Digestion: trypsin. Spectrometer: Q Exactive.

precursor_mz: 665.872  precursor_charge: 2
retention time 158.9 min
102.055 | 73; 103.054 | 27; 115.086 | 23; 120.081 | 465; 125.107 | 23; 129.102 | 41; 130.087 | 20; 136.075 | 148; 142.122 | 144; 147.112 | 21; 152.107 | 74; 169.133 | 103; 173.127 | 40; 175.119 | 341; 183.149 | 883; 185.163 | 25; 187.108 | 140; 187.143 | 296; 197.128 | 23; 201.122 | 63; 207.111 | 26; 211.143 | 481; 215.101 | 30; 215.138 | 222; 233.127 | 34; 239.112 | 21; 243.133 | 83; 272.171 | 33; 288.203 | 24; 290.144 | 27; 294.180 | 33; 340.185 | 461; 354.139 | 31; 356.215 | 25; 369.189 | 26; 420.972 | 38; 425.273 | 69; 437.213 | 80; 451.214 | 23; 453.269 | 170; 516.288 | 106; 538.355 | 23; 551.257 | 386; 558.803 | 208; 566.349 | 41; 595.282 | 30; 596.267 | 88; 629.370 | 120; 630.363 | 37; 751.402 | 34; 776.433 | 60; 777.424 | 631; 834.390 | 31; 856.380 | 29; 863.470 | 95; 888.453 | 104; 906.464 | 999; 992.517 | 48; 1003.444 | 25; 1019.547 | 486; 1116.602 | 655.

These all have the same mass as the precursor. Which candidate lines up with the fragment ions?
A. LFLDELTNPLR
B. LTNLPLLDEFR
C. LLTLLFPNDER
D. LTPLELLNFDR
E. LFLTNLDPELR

It is D, LTPLELLNFDR. Per candidate, the matched b and y ions number 2 for A, 4 for B, 1 for C, 11 for D and 2 for E.

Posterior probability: 0.99
Fragment annotation: 175.119 y1, 290.144 y2, 437.213 y3, 551.257 y4, 777.424 y6, 906.464 y7, 1019.547 y8, 1116.602 y9, 558.803 y9^2+, 215.138 b2, 425.273 b4, 888.453 y7-18, 197.128 b2-18, 294.180 b3-18, 187.143 a2, 183.149 internal-PL-28, 211.143 internal-PL, 243.133 internal-LE, 340.185 internal-PLE, 356.215 internal-LEL, 453.269 internal-PLEL, 566.349 internal-PLELL, 102.055 Imm-E, 120.081 Imm-F